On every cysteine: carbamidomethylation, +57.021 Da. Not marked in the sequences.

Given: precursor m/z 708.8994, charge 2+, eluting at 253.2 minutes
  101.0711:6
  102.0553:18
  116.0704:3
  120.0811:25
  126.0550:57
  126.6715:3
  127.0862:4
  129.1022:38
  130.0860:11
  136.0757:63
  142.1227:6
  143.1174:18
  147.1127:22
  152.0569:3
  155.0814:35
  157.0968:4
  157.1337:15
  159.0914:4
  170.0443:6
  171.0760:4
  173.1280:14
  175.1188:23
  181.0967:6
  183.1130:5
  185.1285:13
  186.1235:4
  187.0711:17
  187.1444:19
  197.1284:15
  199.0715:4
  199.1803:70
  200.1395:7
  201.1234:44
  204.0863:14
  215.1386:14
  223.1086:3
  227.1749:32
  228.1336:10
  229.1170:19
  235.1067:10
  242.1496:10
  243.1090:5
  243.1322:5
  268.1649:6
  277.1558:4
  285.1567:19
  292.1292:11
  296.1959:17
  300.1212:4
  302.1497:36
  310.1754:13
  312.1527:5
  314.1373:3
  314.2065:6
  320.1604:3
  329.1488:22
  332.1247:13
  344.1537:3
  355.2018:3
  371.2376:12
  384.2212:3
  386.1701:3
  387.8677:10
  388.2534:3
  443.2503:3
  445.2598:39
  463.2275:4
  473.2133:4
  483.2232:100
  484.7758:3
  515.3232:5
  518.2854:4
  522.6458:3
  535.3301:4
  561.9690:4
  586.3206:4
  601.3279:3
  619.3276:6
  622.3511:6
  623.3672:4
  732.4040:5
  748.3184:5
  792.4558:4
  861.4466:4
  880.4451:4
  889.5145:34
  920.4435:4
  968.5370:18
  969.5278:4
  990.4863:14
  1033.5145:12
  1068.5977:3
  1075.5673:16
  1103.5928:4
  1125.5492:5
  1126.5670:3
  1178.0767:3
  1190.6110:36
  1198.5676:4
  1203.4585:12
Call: ILSLEEITLEEK, 0.90
Modified residues: none | Molecular formula: C63H109N13O23 | Calculated monoisotopic mass: 1415.7759 Da | Precursor mass error: +5.9 ppm | Backbone bonds with an ion: 8 of 11 | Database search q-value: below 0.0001 | Order not fixed by the main ion series: L9-E11
Assignments:
147.11: y1
518.29: y4
619.33: y5
732.40: y6
861.45: y7
990.49: y8
1103.59: y9
1190.61: y10
227.17: b2
314.21: b3
129.10: y1-H2O
130.09: y1-NH3
601.33: y5-H2O
296.20: b3-H2O
199.18: a2
102.06: imm E

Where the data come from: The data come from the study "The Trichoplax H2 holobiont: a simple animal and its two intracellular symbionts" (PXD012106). The sample derives from Trichoplax sp. H2. Enzyme used for proteolysis: trypsin. Which instrument and fragmentation? Q Exactive and HCD.